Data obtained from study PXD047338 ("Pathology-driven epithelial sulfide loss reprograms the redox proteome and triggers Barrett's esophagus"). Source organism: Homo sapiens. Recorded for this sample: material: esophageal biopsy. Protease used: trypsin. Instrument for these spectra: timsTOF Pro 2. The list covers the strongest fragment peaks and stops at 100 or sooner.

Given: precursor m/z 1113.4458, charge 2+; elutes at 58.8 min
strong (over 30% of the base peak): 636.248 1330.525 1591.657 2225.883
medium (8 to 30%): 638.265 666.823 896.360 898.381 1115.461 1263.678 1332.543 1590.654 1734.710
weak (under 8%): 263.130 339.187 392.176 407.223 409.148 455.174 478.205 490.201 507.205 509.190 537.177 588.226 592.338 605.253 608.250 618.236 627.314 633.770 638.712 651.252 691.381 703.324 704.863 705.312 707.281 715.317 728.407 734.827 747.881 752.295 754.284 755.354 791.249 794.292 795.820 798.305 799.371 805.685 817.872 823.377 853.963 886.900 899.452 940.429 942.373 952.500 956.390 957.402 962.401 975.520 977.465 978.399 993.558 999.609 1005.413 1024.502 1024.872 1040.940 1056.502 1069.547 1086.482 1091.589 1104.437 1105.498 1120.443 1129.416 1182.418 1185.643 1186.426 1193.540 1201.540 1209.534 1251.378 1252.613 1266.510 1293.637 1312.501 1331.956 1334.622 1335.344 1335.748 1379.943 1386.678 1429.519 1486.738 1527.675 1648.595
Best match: VEDYEPYPDDGM(ox)GYGDYPK (90%)
PTMs: oxidation on M12
Calculated mass: 2224.8783 Da
Precursor error: -0.6 ppm
Share of listed intensity explained: 38%
From protein: NADH dehydrogenase [ubiquinone] 1 beta subcomplex subunit 8, mitochondrial (NDUFB8, O95169)
Order taken from the database: V1-Y4, P6-Y7, P8-M12, G13-D16, Y17-K19
Annotation:
407.223	y3
799.371	y7
1330.525	y12
1590.654	y14
795.820	y14^2+
507.205	b4
636.248	b5
896.360	b7
1312.501	y12-H2O
618.236	b5-H2O
608.250	a5
1104.437	precursor-H2O^2+
2225.883	precursor
537.177	int. EDYE
588.226	int. PYPDD